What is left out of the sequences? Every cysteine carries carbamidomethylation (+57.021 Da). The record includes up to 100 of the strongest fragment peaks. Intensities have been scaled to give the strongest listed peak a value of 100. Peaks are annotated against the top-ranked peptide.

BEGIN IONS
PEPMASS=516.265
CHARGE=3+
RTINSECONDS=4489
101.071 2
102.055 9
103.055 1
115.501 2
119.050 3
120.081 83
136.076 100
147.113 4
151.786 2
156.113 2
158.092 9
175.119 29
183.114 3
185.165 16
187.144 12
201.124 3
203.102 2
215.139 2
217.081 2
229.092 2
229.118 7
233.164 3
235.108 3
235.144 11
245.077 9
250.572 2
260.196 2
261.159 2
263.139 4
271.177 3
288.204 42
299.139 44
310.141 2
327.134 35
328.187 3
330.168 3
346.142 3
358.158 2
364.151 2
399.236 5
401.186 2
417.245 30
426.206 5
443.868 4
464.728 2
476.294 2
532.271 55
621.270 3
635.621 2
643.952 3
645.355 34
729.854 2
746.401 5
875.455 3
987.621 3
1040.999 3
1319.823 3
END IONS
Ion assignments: 175.119: y1 +R, 288.204: y2 +L, 417.245: y3 +E, 532.271: y4 +D, 645.355: y5 +L, 746.401: y6 +T, 327.134: b2 +YY, 426.206: b3 +V, 158.092: y1-17, 271.177: y2-17, 399.236: y3-18, 875.455: y7-18, 299.139: a2, 187.144: int. TL-28, 201.124: int. ID-28, 215.139: int. TL, 217.081: int. DE-28, 229.118: int. ID, 235.144: int. YV-28, 245.077: int. DE, 263.139: int. YV, 328.187: int. VID, 330.168: int. TLD, 346.142: int. DFT-18, 358.158: int. LDE, 364.151: int. DFT, 102.055: E immonium, 120.081: F immonium, 136.076: Y immonium
Match: YYVIDFTLDELR (99%)
Explained intensity: 87% | Neutral mass: 1545.773 Da | Residues whose order the peaks leave open: I4-F6

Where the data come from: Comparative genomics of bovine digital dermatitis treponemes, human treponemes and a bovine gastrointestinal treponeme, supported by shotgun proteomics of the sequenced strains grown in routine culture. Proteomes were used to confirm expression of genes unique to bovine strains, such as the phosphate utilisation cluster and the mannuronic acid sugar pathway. Recorded for this sample: material: cell pellet. Enzyme: trypsin. Acquisition instrument: Q Exactive.